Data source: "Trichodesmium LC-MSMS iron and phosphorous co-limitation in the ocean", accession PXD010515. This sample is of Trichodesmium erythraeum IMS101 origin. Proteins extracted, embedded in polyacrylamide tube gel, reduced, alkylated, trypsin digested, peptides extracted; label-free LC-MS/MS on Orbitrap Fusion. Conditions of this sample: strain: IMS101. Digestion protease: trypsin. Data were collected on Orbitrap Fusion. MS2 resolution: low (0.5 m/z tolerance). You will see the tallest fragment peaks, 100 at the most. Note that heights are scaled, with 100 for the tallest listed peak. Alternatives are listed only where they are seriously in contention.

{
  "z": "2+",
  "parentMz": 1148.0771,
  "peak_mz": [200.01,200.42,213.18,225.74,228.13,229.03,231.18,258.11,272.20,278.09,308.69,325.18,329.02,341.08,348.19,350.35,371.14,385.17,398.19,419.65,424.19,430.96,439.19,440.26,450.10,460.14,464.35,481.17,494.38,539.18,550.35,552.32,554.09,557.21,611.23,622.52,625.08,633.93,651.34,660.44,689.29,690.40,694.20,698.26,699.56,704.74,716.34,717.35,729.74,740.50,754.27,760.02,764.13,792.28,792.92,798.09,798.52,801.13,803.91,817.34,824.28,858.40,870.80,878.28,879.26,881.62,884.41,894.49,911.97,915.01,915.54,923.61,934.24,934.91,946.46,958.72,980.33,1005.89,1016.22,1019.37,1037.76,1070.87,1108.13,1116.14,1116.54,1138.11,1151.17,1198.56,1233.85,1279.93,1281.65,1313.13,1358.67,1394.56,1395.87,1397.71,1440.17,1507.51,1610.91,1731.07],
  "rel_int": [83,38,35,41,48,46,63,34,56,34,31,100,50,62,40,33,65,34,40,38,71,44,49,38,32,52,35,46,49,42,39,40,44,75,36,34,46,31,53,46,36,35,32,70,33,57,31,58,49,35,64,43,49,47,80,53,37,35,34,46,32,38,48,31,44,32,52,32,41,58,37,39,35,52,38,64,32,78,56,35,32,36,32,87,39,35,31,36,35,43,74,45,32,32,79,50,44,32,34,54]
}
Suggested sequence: NIINTMTIDADTFFQAINPR
Estimated confidence: 90%
Modifications: none
Theoretical neutral mass: 2294.1365 Da
Precursor error: +1.4 ppm
Cleavages seen: 7 of 19
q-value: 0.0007
Species: Trichodesmium erythraeum
Neutral mass: 2294.140 Da
Residues the ladder does not order: N1-I2, N4-T7, A10-F14, Q15-N18, P19-R20
Assignments:
200.01 a2
698.26 y6
754.27 y13++
341.08 b3
272.20 y2
1016.22 b9
228.13 b2
481.17 y4-H2O
1507.51 y13
1394.56 y12